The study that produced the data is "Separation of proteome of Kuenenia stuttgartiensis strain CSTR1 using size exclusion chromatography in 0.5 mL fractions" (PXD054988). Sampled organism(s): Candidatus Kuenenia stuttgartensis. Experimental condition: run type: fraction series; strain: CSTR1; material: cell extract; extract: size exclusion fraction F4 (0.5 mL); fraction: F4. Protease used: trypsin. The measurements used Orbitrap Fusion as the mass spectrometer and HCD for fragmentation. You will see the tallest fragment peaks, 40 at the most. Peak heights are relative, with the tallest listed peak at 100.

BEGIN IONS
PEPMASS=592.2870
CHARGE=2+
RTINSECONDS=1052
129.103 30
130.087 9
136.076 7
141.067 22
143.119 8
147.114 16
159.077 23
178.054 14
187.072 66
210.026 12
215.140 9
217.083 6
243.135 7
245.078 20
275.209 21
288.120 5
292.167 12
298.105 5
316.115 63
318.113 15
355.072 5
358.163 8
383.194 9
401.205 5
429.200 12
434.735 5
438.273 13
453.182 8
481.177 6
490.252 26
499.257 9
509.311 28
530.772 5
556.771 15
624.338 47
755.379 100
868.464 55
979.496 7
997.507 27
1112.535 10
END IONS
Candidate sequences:
- ADELMDAYKK, probability 0.99
Modifications: none; Chemical formula: C51H82N12O18S; Monoisotopic mass: 1182.5591 Da; Precursor mass error: +0.3 ppm; Explained intensity: 89%; Cleavages seen: 9 of 9; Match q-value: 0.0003; Source protein: Small ribosomal subunit protein uS7 (rpsG, Q1Q142); Residues: 122-131; Taxon: Kuenenia stuttgartiensis; Observed mass: 1182.559 Da; Specificity: one end was not made by the enzyme; Stretches of unproven order: none
Interpreted peaks: {"y1-H2O+": 129.10, "y1-NH3+": 130.09, "imm Y": 136.08, "y1+": 147.11, "a2+": 159.08, "b2+": 187.07, "internal-EL-CO": 215.14, "internal-DE-CO": 217.08, "internal-EL": 243.14, "internal-DE": 245.08, "y2+": 275.21, "a3+": 288.12, "internal-YK": 292.17, "b3-H2O+": 298.11, "b3+": 316.12, "internal-MDA": 318.11, "internal-DEL": 358.16, "a4+": 401.21, "b4+": 429.20, "y7++": 434.74, "y3+": 438.27, "internal-MDAY": 481.18, "y8-H2O++": 490.25, "y8++": 499.26, "y4+": 509.31, "y9++": 556.77, "y5+": 624.34, "y6+": 755.38, "y7+": 868.46, "y8-H2O+": 979.50, "y8+": 997.51, "y9+": 1112.54}